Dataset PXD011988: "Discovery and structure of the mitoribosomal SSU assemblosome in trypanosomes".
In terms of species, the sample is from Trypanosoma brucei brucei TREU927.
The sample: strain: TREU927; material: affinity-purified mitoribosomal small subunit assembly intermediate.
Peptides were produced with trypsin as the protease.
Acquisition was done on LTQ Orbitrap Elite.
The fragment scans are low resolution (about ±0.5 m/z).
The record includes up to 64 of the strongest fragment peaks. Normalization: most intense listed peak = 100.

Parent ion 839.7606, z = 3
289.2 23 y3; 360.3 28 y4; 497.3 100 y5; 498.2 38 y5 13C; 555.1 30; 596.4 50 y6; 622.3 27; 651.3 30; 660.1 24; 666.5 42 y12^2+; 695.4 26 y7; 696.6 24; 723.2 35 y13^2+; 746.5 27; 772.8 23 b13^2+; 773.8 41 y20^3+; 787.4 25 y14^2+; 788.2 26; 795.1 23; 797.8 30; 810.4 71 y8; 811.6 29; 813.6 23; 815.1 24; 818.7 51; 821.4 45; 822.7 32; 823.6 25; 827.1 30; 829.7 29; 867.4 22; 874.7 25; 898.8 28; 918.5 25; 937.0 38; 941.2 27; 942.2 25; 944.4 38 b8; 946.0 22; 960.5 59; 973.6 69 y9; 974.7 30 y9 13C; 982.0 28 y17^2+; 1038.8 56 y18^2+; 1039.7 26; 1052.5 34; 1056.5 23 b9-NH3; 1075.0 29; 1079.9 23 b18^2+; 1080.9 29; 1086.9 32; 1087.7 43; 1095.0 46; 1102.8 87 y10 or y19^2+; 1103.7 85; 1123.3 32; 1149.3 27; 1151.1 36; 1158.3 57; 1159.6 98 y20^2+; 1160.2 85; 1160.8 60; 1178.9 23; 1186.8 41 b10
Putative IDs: {"AKLENQLFEITQEYDVVHAGGR": "99%"}
Elemental formula: C111H173N31O36
Calculated mass: 2516.2660 Da
Error: -2.4 ppm
Cleavages seen: 13 of 21
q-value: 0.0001
From protein: Uncharacterized protein (Tb03.5L5.840, Q580R5)
Organism: Trypanosoma brucei
Observed mass: 2516.260 Da